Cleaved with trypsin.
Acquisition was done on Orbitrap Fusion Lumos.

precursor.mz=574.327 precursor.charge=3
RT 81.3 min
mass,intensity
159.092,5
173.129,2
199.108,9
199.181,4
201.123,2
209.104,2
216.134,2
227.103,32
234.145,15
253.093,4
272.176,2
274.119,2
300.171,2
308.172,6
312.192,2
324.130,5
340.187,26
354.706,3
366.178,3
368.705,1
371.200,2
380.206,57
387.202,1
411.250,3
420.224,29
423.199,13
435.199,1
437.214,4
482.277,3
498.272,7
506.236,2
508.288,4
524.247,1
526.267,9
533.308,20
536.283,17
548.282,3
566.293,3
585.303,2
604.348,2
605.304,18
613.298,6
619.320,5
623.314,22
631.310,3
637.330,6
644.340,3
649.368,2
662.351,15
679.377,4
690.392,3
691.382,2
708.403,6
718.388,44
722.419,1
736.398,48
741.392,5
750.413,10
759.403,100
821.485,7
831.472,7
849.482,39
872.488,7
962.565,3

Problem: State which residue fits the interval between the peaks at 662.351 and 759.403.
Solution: The spacing of 97.052 matches proline (P), whose residue mass is 97.053.

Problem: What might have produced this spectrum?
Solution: VAHDISLLIPEIWSK, probability 0.99

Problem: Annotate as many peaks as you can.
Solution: y6 = 759.403, y6^2 = 380.206, b7 = 736.398, b7-H2O = 718.388, b8 = 849.482, internal PE = 227.103, y3 = 420.224, internal IPE = 340.187, b6 = 623.314, y4 = 533.308, b6-H2O = 605.304, b5 = 536.283, y5 = 662.351, y2 = 234.145, b4 = 423.199, internal PE-CO = 199.108, internal PEIW = 526.267, a8 = 821.485, y7 = 872.488, b8-H2O = 831.472, internal PEIWS = 613.298, b3 = 308.172, a7 = 708.403, immonium W = 159.092, internal AHD = 324.130, y6-H2O = 741.392, internal HD = 253.093, internal AHDI = 437.214, a5 = 508.288, internal HDI = 366.178, y5-H2O = 644.340, b9 = 962.565, internal IW = 300.171, y2-H2O = 216.134, internal IS = 201.123, y6-H2O^2 = 371.200, internal WS = 274.119, internal AH = 209.104, internal IW-CO = 272.176, internal IS-CO = 173.129, b7^2 = 368.705, internal IWS = 387.202

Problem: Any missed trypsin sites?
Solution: None present.

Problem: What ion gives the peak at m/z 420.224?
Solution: It is y3 at m/z 420.224: the last 3 residues (WSK), charge 1+.

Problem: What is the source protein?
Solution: PPi-type phosphoenolpyruvate carboxykinase 2 (PEPCK2, C4M1E4), residues 922 to 936 (other genes whose proteins hold it: 1).